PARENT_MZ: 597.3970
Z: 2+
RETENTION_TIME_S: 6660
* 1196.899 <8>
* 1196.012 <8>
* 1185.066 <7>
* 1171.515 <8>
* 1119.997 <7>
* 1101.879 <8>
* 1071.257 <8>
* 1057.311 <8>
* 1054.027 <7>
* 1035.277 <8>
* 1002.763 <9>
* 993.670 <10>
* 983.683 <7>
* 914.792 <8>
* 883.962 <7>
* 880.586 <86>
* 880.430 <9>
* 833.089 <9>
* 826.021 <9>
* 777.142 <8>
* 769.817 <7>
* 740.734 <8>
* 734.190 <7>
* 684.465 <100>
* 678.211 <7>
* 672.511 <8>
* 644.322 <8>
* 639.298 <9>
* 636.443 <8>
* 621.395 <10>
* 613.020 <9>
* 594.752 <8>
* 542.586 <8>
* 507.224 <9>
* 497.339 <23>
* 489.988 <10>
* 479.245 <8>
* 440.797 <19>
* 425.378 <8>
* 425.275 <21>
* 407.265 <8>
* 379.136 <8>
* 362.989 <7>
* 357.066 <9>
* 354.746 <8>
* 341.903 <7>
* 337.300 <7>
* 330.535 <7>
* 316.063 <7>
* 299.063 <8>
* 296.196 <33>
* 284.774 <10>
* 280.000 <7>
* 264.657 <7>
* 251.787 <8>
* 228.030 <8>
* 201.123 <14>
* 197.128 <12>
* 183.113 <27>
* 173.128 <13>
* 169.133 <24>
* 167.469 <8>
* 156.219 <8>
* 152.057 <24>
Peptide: VTLPVPITLIK [0.90]
Calculated monoisotopic mass: 1192.7795 Da
Precursor error: -0.0 ppm
Intensity explained: 45%
Backbone bonds with an ion: 3 of 10
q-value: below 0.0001
Explained peaks:
m/z 173.13: a2+
m/z 183.11: b2-H2O+
m/z 201.12: b2+
m/z 296.20: b3-H2O+
m/z 407.27: int(LPVP)
m/z 425.28: int(PITL)
m/z 440.80: y8++
m/z 497.34: y9++
m/z 621.40: int(PVPITL)
m/z 684.47: y6+
m/z 880.59: y8+
m/z 993.67: y9+

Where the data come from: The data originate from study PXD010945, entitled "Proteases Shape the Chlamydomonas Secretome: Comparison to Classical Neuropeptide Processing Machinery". This one is from Chlamydomonas reinhardtii. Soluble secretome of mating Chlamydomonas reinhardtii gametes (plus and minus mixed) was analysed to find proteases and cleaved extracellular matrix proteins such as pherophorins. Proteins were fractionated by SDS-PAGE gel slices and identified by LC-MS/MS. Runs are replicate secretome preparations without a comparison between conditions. The sample: material: soluble secretome of mating gametes; extract: SDS-PAGE gel slice, tryptic digest. Proteolysis: trypsin. Acquisition instrument: Orbitrap Fusion.